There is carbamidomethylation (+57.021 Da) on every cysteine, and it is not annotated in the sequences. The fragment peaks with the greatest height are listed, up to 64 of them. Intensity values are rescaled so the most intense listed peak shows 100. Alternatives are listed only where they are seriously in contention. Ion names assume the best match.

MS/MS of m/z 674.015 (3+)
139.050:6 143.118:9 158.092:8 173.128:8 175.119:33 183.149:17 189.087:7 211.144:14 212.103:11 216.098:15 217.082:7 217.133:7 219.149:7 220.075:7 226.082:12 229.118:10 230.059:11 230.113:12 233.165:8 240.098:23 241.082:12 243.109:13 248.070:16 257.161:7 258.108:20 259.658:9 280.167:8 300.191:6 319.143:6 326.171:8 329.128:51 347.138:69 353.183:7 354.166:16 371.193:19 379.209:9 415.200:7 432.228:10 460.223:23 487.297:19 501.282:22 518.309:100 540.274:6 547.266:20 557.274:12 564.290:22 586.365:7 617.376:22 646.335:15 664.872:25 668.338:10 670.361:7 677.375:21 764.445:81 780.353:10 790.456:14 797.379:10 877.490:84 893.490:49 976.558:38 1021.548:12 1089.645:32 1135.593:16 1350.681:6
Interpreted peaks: 158.092: y1-NH3 | 175.119: y1 | 183.149: LP-CO internal | 211.144: LP internal | 216.098: SQ internal | 220.075: a2 | 230.059: b2-H2O | 230.113: QE-CO internal | 240.098: QE-H2O internal | 243.109: QN internal | 248.070: b2 | 257.161: y2-NH3 | 258.108: QE internal | 259.658: y4^2 | 300.191: SVL internal | 319.143: a3 | 329.128: b3-H2O | 347.138: b3 | 432.228: a4 | 460.223: b4 | 501.282: y4-NH3 | 518.309: y4 | 540.274: PLSQN internal | 557.274: b5 | 617.376: y5 | 668.338: precursor-NH3^3 | 670.361: b6 | 764.445: y6 | 893.490: y7 | 1021.548: y8 | 1135.593: y9 | 1350.681: y11
Candidate sequences:
  CSVLPLSQNQEFVPFVR (0.99)
Chemical formula: C91H142N24O26S; Theoretical neutral mass: 2019.0248 Da; Matched intensity: 59%; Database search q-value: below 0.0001; Measured neutral mass: 2019.023 Da; Stretches of unproven order: C1-S2, S7-Q8, P14-V16

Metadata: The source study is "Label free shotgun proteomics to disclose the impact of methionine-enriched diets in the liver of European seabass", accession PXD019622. Sampled organism(s): Dicentrarchus labrax. The sample: material: liver; time: 85 days of feeding. Protease used: trypsin. Analysis was carried out on Q Exactive.